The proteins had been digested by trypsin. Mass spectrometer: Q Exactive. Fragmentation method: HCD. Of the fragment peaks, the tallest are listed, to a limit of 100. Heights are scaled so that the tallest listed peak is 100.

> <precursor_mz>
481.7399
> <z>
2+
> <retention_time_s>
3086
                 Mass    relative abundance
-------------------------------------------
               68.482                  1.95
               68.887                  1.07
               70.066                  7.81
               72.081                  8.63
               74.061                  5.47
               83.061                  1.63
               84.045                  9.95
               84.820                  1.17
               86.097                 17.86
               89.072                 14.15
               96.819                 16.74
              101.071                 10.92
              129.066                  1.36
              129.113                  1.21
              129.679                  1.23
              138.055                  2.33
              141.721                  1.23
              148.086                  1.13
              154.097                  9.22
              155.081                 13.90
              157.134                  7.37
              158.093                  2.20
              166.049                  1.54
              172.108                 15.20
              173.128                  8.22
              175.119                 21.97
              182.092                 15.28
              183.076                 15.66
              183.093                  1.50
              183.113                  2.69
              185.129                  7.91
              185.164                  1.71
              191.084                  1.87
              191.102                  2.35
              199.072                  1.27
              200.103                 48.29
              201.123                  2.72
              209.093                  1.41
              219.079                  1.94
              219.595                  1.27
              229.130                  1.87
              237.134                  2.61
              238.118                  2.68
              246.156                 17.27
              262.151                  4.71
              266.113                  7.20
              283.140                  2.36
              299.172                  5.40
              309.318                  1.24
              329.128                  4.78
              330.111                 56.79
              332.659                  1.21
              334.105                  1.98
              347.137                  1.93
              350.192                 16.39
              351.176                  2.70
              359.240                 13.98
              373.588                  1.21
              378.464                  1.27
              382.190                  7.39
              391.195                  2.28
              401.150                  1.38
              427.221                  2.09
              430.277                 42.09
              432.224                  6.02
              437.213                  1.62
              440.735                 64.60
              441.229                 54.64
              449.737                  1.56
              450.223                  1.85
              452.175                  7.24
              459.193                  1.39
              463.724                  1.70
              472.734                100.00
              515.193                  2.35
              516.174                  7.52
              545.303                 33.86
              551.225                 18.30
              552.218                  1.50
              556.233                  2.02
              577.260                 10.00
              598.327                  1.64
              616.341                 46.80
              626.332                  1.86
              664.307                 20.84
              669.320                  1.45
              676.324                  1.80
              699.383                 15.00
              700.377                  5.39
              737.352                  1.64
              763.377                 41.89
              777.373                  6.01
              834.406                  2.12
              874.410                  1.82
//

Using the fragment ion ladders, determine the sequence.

The precursor has m/z 481.7399 and charge 2+, which gives a neutral mass of 961.465 Da.

y series, read from the C-terminus, starting from water plus a proton (19.018):
y1 175.119: +156.101 = R
y2 246.156: +71.037 = A
y3 359.240: +113.084 = L/I
y4 430.277: +71.037 = A
y5 545.303: +115.026 = D
y6 616.341: +71.038 = A
y7 763.377: +147.036 = M(+15.99)
y8 834.406: +71.029 = A
The last y ion falls 128.07 short of MH+, which corresponds to Q

We read the b series from the N-terminus, starting from a proton (1.007):
b2 200.103: +199.096 = a gap, perhaps A + Q
b3 347.137: +147.034 = M(+15.99)

The matched peptide is QAM(ox)ADALAR, calculated mass 961.465 Da. The ladders do not distinguish L from I.

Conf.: very strong, 99%
Matched peaks: 84.045 = imm(Q-17), 86.097 = imm(L/I), 101.071 = a1, 129.113 = imm(R), 157.134 = int. AL-28, 158.093 = y1-17, 172.108 = a2, 175.119 = y1, 182.092 = b2-18, 183.076 = b2-17, 185.129 = int. AL, 191.084 = int. AM(ox)-28, 200.103 = b2, 219.079 = int. AM(ox), 229.130 = y2-17, 246.156 = y2, 283.140 = b3-64, 329.128 = b3-18, 330.111 = b3-17, 334.105 = int. M(ox)AD, 347.137 = b3, 350.192 = y7-64^2, 359.240 = y3, 382.190 = y7^2, 401.150 = b4-17, 430.277 = y4, 449.737 = precursor-64^2, 472.734 = precursor-18^2, 515.193 = b5-18, 516.174 = b5-17, 545.303 = y5, 598.327 = y6-18, 616.341 = y6, 763.377 = y7, 834.406 = y8